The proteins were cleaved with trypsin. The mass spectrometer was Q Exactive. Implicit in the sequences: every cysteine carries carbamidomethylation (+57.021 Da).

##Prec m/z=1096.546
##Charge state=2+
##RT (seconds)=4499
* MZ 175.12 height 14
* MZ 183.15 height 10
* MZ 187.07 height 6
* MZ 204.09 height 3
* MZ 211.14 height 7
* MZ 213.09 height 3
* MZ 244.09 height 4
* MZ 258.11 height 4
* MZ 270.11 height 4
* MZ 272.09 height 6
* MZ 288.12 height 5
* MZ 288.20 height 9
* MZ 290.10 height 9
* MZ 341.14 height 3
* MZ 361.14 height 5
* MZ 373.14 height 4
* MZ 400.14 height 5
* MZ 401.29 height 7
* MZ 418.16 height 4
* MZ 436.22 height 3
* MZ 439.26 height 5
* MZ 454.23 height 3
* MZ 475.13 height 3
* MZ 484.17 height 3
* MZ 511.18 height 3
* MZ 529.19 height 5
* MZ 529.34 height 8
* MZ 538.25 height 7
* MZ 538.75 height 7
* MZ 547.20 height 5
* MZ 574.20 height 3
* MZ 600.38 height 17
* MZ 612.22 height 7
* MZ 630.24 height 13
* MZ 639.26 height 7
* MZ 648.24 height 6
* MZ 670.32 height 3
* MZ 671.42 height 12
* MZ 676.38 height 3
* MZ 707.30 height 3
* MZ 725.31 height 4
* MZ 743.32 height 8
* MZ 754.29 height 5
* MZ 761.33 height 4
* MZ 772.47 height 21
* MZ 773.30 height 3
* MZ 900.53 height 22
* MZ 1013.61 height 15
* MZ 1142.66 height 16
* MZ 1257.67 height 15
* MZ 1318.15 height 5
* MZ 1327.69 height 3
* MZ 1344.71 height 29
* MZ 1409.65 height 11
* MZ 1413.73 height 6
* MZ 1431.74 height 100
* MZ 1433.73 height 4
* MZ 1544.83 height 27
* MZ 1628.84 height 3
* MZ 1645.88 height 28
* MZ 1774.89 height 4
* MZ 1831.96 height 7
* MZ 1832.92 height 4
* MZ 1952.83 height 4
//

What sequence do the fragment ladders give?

The 2+ precursor ion, m/z 1096.546, has neutral mass 2191.077 Da.

Here is the y series, read from the C-terminus and starting from water plus a proton (19.018):
y1 175.12: +156.10 = R
y2 288.20: +113.08 = L/I
y3 401.29: +113.09 = L/I
y4 529.34: +128.05 = Q
y5 600.38: +71.04 = A
y6 671.42: +71.04 = A
y7 772.47: +101.05 = T
y8 900.53: +128.06 = Q
y9 1013.61: +113.08 = L/I
y10 1142.66: +129.05 = E
y11 1257.67: +115.01 = D
y12 1344.71: +87.04 = S
y13 1431.74: +87.03 = S
y14 1544.83: +113.09 = L/I
y15 1645.88: +101.05 = T
y(n) 1831.96: +186.08 = tentatively W, or A + D, or E + G, order unknown
Remainder from the last y ion to MH+: 360.12 = a gap of unknown composition

Take a proton (1.007) as the start and read the b series from the N-terminus:
b(n) 290.10: +289.09 = tentatively C(+57.02) + E, order unknown
b(n) 361.14: +71.04 = A
b(n) 418.16: +57.02 = G
b(n) 547.20: +129.04 = E
b(n) 648.24: +101.04 = T
b(n) 761.33: +113.09 = L/I

These steps get as far as (289.09 Da)AGETLSSDELQTAAQLLR, leaving the gaps open. L stands for leucine or isoleucine, which have the same mass.

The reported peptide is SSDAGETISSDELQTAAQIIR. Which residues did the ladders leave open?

SSD accounts for the 289.09 gap (calc. 289.091).
Whole peptide: calculated 2191.060 Da, measured 2191.077.

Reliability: fairly confident
Labelled peaks:
175.12	y1
288.20	y2
401.29	y3
529.34	y4
600.38	y5
671.42	y6
772.47	y7
900.53	y8
1013.61	y9
1142.66	y10
1257.67	y11
1344.71	y12
1431.74	y13
1544.83	y14
1645.88	y15
1831.96	y17
290.10	b3
361.14	b4
418.16	b5
547.20	b6
648.24	b7
761.33	b8
1327.69	y12-NH3
1413.73	y13-H2O
1628.84	y15-NH3
272.09	b3-H2O
400.14	b5-H2O
529.19	b6-H2O
630.24	b7-H2O
743.32	b8-H2O
187.07	int. DA
244.09	int. DAG
258.11	int. AGE
270.11	int. GET-H2O
288.12	int. GET
373.14	int. DAGE